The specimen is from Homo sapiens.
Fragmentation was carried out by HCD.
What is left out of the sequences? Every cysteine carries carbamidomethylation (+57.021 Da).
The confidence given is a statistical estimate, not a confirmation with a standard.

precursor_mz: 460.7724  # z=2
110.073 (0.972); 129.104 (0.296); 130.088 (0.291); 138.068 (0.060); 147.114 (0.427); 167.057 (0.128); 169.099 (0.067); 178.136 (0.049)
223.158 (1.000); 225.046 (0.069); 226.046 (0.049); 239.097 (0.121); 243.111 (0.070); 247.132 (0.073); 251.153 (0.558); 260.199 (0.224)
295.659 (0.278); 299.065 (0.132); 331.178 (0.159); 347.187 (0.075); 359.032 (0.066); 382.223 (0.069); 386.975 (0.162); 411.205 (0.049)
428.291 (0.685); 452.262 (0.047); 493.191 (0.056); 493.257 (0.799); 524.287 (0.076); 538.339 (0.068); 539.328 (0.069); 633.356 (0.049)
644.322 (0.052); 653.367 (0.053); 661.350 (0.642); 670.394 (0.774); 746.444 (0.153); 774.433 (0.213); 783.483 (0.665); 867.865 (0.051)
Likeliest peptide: HINQPALK (confidence 99%)
Molecular formula: C41H69N13O11
Calculated monoisotopic mass: 919.5240 Da
Mass error: +6.8 ppm
Protein's organism: Homo sapiens
Observed mass: 919.530 Da
Residues whose order the peaks leave open: N3-Q4
Peak labels: 110.073 -> imm(H), 129.104 -> y1-H2O, 130.088 -> y1-NH3, 147.114 -> y1, 169.099 -> PA internal, 223.158 -> a2, 243.111 -> NQ internal, 247.132 -> b4 2+, 251.153 -> b2, 260.199 -> y2, 295.659 -> b5 2+, 331.178 -> b6 2+, 347.187 -> b3-H2O, 411.205 -> NQPA internal, 428.291 -> y4, 452.262 -> parent-NH3 2+, 493.257 -> b4, 539.328 -> y5-NH3, 633.356 -> a6, 644.322 -> b6-NH3, 653.367 -> y6-NH3, 661.350 -> b6, 670.394 -> y6, 746.444 -> a7, 774.433 -> b7, 783.483 -> y7